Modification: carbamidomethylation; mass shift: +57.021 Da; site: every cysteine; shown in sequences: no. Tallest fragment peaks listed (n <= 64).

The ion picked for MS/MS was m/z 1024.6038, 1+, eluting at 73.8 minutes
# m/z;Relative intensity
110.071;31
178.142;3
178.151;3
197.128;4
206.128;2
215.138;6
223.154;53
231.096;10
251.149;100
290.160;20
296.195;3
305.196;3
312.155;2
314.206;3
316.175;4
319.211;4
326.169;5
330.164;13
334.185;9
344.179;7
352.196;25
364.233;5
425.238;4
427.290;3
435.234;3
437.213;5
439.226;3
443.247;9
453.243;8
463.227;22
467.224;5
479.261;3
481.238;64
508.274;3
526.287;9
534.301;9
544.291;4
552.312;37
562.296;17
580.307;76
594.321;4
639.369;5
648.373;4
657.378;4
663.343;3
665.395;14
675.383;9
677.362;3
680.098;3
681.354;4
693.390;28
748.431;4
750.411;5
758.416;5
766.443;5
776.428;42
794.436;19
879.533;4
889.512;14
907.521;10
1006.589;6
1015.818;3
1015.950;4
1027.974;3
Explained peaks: [(251.149, "b_2"), (580.307, "b_5"), (481.238, "b_4"), (223.154, "a_2"), (776.428, "b_7-H2O"), (552.312, "a_5"), (110.071, "Imm-H"), (693.390, "b_6"), (352.196, "b_3"), (463.227, "b_4-H2O"), (794.436, "b_7"), (562.296, "b_5-H2O"), (889.512, "b_8-H2O"), (665.395, "a_6"), (330.164, "TEV internal"), (231.096, "TE internal"), (907.521, "b_8"), (443.247, "LTEV internal"), (675.383, "b_6-H2O"), (453.243, "a_4"), (344.179, "LTE internal"), (1006.589, "precursor-H2O"), (215.138, "LT internal"), (326.169, "LTE-H2O internal"), (766.443, "a_7"), (197.128, "LT-H2O internal"), (427.290, "y_4-H2O"), (314.206, "y_3-H2O"), (312.155, "TEV-H2O internal")]
Likeliest peptide: HLTEVLTLV, probability 99%
Modifications: none; Theoretical neutral mass: 1023.5964 Da; Explained intensity: 80%; Cleavages seen: 7 of 8; Measured neutral mass: 1023.597 Da; Order not fixed by the main ion series: H1-L2

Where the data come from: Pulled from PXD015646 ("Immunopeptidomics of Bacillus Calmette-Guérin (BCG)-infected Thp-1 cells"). Sample conditions: organism: Homo sapiens infected with Mycobacterium bovis BCG; strain: THP-1; material: macrophage-like cells (PMA-differentiated); treatment: infection with BCG-GFP; extract: HLA class I-bound peptides (W6/32 immunoprecipitation); fraction: pooled odd HPLC fractions. These peptides were analyzed without prior protease digestion. The instrument in this experiment was Orbitrap Fusion Lumos.